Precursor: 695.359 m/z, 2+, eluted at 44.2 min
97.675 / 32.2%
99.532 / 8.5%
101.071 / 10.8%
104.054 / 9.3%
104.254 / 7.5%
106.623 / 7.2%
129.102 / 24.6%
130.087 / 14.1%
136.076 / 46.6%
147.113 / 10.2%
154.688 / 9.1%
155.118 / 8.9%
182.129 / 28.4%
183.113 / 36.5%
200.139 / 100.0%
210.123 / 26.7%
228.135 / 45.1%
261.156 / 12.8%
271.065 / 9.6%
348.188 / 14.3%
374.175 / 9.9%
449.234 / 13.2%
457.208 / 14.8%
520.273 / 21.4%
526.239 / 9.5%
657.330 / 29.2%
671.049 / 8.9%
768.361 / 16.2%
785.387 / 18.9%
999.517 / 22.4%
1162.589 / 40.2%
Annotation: y1 147.113, y3 261.156, y4 348.188, y5 449.234, y6 520.273, y7 657.330, y8 785.387, y10 999.517, y11 1162.589, b2 228.135, y1-H2O 129.102, y1-NH3 130.087, y8-NH3 768.361, b2-H2O 210.123, b3-NH3 374.175, a1 101.071, a2 200.139, imm(Y) 136.076
Peptide: QVYTLQHATSGGK (0.99)
Modifications: none
Calculated monoisotopic mass: 1388.7048 Da
Matched intensity: 71%
Source protein: Uncharacterized protein (LtaPh_3008400, A0A640KT07)
Species: Leishmania tarentolae
Neutral mass: 1388.703 Da
Residues whose order the peaks leave open: Q1-V2, T4-L5

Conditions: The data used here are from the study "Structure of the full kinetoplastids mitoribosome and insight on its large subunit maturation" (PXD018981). Organisms in this study: Leishmania tarentolae and Trypanosoma cruzi cruzi. Digestion enzyme: trypsin. The instrument was Q Exactive, and the fragmentation method was HCD.